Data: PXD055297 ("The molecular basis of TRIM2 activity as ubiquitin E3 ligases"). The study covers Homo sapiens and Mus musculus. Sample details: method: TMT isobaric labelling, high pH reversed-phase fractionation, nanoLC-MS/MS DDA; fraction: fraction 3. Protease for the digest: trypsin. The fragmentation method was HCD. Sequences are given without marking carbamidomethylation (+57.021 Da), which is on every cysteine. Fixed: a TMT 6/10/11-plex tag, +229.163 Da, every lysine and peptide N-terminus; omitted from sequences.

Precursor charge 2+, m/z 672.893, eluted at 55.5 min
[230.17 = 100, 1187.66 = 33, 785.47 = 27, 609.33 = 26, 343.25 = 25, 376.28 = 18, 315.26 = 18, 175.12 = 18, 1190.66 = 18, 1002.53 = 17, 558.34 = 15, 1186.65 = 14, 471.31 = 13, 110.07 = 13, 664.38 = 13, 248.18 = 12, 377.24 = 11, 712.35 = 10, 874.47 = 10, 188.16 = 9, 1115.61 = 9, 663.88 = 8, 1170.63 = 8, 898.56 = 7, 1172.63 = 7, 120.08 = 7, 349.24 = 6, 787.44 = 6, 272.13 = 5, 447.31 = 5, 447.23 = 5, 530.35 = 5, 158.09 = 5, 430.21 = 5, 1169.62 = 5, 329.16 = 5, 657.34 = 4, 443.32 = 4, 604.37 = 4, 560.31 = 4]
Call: LQSLNLTGNR (confidence 0.99)
Molecular formula: C54[13C]4H102N17[15N]O18 | Calculated mass: 1343.7724 Da | Matched intensity: 60% | Cleavages seen: 6 of 9 | Protein: Leucine-rich repeat-containing protein 47 (Lrrc47, Q505F5) | Residues: 157-166 | Measured neutral mass: 1343.771 Da
Ion assignments:
175.12,y1
447.23,y4
560.31,y5
787.44,y7
874.47,y8
1002.53,y9
343.25,b1
471.31,b2
558.34,b3
785.47,b5
898.56,b6
158.09,y1-NH3
272.13,y2-NH3
329.16,y3-NH3
430.21,y4-NH3
657.34,y6-NH3
315.26,a1
443.32,a2
530.35,a3
663.88,precursor-H2O^2+
664.38,precursor-NH3^2+
230.17,tag ion